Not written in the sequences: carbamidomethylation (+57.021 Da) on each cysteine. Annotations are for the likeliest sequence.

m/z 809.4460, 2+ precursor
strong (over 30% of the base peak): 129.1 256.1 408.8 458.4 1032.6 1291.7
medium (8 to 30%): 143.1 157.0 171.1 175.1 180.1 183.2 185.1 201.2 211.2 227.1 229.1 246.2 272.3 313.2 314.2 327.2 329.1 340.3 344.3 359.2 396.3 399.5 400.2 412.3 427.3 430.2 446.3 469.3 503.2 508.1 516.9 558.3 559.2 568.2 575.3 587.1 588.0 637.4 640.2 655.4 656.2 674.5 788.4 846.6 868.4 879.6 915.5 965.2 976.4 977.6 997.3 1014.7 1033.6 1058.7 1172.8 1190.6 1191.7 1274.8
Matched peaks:
m/z 246.2: y2 +VK
m/z 359.2: y3 +I
m/z 446.3: y4 +S
m/z 575.3: y5 +E
m/z 674.5: y6 +V
m/z 788.4: y7 +N
m/z 1032.6: y9 +PF
m/z 516.9: y9^2
m/z 1190.6: y11 +GT
m/z 1291.7: y12 +T
m/z 157.0: b2 +GV
m/z 256.1: b3 +V
m/z 327.2: b4 +A
m/z 568.2: b7-H2O
m/z 129.1: a2
m/z 400.2: a5
m/z 655.4: a8
m/z 558.3: a7 or y5-NH3
m/z 1033.6: y9 13C
m/z 1191.7: y11 13C
Top candidate: GVVATGTPFNVESIVK [0.99]
Molecular formula: C73H120N18O23
Monoisotopic mass: 1616.8774 Da
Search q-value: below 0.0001
Measured neutral mass: 1616.877 Da
Residues whose order the peaks leave open: G1-V2, G6-T7, P8-F9, V15-K16

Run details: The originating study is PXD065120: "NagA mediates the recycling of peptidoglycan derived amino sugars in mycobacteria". Organism: Mycolicibacterium smegmatis. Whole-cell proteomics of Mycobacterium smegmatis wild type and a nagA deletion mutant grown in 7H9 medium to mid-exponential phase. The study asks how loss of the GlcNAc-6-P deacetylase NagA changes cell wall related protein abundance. Experimental condition: material: whole cells; medium: Middlebrook 7H9; time: mid-exponential phase (OD600 0.8); genotype: wild type. The proteins underwent trypsin digestion. Instrument | Orbitrap Fusion. MS2 resolution: low (0.5 m/z tolerance).